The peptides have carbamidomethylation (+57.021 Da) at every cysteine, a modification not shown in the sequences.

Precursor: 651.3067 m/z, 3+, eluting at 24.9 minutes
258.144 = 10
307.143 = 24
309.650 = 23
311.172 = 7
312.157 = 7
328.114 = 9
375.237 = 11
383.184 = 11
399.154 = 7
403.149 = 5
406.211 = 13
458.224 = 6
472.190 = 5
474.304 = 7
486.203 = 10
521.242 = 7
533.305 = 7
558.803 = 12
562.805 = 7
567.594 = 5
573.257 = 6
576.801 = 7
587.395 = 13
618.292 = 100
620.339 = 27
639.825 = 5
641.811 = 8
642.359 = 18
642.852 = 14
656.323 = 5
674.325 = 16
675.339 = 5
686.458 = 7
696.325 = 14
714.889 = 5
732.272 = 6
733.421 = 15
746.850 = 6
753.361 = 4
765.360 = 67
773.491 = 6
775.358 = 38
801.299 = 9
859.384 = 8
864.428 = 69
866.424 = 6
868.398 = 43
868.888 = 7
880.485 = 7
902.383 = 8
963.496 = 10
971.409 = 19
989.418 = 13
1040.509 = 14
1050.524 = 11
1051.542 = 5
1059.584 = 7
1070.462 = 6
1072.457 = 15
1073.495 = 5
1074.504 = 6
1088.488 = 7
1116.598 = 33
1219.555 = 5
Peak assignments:
mz,ion
618.292,y5
864.428,y7
765.360,y6
307.143,y2
309.650,y5++
971.409,b11-H2O
406.211,y3
989.418,b11
1050.524,y9
383.184,y6++
963.496,y8
258.144,b3
902.383,b10
311.172,b4-H2O
1088.488,b12
312.157,int(PDV)
521.242,y4
458.224,b5
573.257,b6
403.149,int(SAED)
Best candidate: GISAEDSGGQSVVFPDVCK
Estimated confidence: high, 99%
Molecular formula: C82H130N22O31S
Mass error: -0.5 ppm
From protein: Uncharacterized protein (MXAN_2100, Q1DAJ5)
Taxon: Myxococcus xanthus
Neutral mass: 1950.898 Da
Residues the ladder does not order: G1-S3, A4-E5, S7-Q10, C18-K19

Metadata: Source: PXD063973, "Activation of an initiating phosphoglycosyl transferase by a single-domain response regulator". Biological source: Myxococcus xanthus DK 1622. Recorded for this sample: strain: DK1622 background; material: cells. Digestion protease: trypsin. Fragmentation was carried out by HCD, with Orbitrap Exploris 480 as the instrument.